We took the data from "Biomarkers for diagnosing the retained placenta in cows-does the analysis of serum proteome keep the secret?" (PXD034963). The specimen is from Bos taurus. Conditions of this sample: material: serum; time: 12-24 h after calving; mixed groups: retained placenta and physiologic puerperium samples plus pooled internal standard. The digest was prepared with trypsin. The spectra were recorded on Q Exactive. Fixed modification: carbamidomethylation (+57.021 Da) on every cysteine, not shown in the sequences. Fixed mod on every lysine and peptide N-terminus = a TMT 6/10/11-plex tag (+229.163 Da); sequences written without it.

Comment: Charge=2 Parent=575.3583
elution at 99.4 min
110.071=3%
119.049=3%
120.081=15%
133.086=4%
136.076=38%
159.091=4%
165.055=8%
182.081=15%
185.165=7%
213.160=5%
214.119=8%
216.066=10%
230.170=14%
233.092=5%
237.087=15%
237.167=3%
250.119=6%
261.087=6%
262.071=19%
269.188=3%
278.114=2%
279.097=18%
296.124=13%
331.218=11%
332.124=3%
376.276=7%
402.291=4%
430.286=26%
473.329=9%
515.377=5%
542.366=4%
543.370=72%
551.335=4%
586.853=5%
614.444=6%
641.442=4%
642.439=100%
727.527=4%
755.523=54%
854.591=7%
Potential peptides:
  TVLVLVNY [0.99]
Chemical formula: C52[13C]4H93N10[15N]O14; Explained intensity: 74%; Neutral mass: 1148.702 Da; Termini: one end was not made by the enzyme; Order taken from the database: none
Annotation:
110.071=3% (unassigned)
119.049=3% (unassigned)
120.081=15% (unassigned)
133.086=4% (unassigned)
136.076=38% (immonium Y)
159.091=4% (unassigned)
165.055=8% (unassigned)
182.081=15% (y1)
185.165=7% (int(VL-CO))
213.160=5% (int(VL))
214.119=8% (int(VN))
216.066=10% (unassigned)
230.170=14% (whole tag)
233.092=5% (unassigned)
237.087=15% (unassigned)
237.167=3% (unassigned)
250.119=6% (unassigned)
261.087=6% (unassigned)
262.071=19% (unassigned)
269.188=3% (unassigned)
278.114=2% (y2-H2O)
279.097=18% (y2-NH3)
296.124=13% (y2)
331.218=11% (b1)
332.124=3% (unassigned)
376.276=7% (unassigned)
402.291=4% (a2)
430.286=26% (b2)
473.329=9% (unassigned)
515.377=5% (a3)
542.366=4% (unassigned)
543.370=72% (b3)
551.335=4% (unassigned)
586.853=5% (unassigned)
614.444=6% (a4)
641.442=4% (unassigned)
642.439=100% (b4)
727.527=4% (a5)
755.523=54% (b5)
854.591=7% (b6)